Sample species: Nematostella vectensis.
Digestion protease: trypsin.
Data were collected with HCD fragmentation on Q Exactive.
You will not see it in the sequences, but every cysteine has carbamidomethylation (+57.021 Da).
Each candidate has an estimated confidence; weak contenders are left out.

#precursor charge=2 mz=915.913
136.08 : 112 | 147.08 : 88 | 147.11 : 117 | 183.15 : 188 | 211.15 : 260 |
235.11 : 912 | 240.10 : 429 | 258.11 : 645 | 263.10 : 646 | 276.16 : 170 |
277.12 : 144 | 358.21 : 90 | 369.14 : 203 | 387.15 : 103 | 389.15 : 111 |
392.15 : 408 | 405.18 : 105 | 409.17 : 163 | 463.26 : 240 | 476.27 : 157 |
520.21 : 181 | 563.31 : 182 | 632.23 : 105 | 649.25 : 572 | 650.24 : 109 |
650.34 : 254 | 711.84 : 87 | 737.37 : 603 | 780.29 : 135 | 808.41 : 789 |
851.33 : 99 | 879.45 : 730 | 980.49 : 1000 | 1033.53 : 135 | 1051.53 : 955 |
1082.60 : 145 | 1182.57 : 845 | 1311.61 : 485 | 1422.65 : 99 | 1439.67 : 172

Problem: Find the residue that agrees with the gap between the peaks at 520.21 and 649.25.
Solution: The step is 129.04; glutamate (E) has residue mass 129.04 and matches it.

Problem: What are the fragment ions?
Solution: [(147.11, "y1"), (276.16, "y2"), (476.27, "y4"), (563.31, "y5"), (650.34, "y6"), (1182.57, "y12"), (1311.61, "y13"), (1439.67, "y14"), (263.10, "b2"), (392.15, "b3"), (520.21, "b4"), (649.25, "b5"), (1422.65, "y14-NH3"), (632.23, "b5-NH3"), (235.11, "a2"), (240.10, "EQ-H2O internal"), (258.11, "EQ internal"), (277.12, "FE internal"), (369.14, "EQE-H2O internal"), (387.15, "EQE internal"), (405.18, "FEQ internal")]

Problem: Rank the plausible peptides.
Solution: DFEQEM(+15.99)ATAAASSSLEK - 99%

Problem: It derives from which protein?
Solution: Actin (NEMVEDRAFT_v1g169611, A7SEB1), residues 222 to 238.

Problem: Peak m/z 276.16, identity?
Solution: The peak at m/z 276.16 is y2: the last 2 residues (EK), charge 1+.

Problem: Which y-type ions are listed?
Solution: y1, y2, y4, y5, y6, y12, y13 and y14.